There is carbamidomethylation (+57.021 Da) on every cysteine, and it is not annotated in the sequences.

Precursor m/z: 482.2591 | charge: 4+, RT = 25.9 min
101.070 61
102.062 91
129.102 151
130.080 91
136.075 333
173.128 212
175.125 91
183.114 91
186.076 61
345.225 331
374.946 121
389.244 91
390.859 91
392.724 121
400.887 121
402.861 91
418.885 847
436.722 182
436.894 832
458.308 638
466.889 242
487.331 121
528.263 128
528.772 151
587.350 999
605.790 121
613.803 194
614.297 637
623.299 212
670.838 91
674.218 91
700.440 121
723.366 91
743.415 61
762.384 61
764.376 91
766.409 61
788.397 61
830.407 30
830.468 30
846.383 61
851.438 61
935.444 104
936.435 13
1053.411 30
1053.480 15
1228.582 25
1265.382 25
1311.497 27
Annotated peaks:
Y immonium: 136.08
y3: 345.23
y4: 458.31
b10++: 528.26
y5: 587.35
b12++: 613.80
y6: 700.44
Suggested sequence: YKAELGHAANNGLEIAVR (0.90)
Formula: C84H136N26O26
Calculated mass: 1925.0119 Da
Intensity explained: 32%
Backbone bonds with an ion: 5 of 17
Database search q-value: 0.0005
Protein: L-ascorbate peroxidase (CEY00_Acc32260, A0A2R6P7L3)
Position in protein: 62-79
Organism: Actinidia chinensis
Observed mass: 1925.007 Da
Order taken from the database: Y1-N10, N11-G12, A16-R18

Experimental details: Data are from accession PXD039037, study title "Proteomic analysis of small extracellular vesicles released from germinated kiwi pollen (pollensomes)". The sample comes from Actinidia chinensis. Recorded for this sample: material: extracellular vesicles from pollen; treatment: germinated pollen; medium: germination medium (10% sucrose, boric acid, calcium nitrate). The enzyme used for digestion was trypsin. Instrument of acquisition: TripleTOF 6600.